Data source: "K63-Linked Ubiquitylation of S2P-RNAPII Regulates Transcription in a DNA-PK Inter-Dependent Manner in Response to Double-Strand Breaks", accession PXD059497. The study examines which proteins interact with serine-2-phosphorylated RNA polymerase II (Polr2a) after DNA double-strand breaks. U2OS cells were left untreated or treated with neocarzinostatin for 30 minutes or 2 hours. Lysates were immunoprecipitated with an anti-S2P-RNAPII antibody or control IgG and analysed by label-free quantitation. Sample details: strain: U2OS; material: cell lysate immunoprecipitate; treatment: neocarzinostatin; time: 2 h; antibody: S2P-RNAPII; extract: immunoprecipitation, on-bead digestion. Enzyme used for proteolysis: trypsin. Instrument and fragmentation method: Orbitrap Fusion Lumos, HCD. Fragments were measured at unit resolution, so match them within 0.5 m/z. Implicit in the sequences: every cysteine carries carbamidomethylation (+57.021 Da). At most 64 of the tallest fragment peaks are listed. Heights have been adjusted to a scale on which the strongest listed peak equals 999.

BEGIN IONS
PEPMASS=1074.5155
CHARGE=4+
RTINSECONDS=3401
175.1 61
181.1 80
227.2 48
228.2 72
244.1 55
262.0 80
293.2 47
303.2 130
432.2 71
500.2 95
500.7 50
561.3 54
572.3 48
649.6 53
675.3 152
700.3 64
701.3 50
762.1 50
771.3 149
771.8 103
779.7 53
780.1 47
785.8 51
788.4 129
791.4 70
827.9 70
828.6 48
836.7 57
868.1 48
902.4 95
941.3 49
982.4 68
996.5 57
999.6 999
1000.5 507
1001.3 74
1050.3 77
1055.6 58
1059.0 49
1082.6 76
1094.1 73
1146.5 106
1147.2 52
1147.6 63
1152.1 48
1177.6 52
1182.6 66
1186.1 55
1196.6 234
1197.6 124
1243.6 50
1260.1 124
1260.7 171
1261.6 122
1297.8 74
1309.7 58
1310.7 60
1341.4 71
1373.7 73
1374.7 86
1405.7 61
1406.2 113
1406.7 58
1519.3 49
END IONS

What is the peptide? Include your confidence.
KLNESQAPKADNNFNKEQQNAFYEILNM[Oxidation]PNLNEEQR (near certain, 99%)

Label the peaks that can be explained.
y1+ +R at 175.1 | y2+ +Q at 303.2 | y3+ +E at 432.2 | y4+ +E at 561.3 | y5+ +N at 675.3 | y6+ +L at 788.4 | y7+ +N at 902.4 | y8+ +P at 999.6 | y8++ at 500.2 | y9+ +M[Oxidation] at 1146.5 | y10+ +N at 1260.7 | y11+ +L at 1373.7 | b5+ at 572.3 | b6+ +Q at 700.3 | b9+ +APK at 996.5 | b11+ +AD at 1182.6 | b35+++ at 1374.7 | y10-NH3+ at 1243.6 | b7+ or y6-NH3+ at 771.3 | y8+ iso1 at 1000.5 | y10+ iso1 at 1261.6

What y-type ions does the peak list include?
y1, y2, y3, y4, y5, y6, y7, y8, y9, y10 and y11.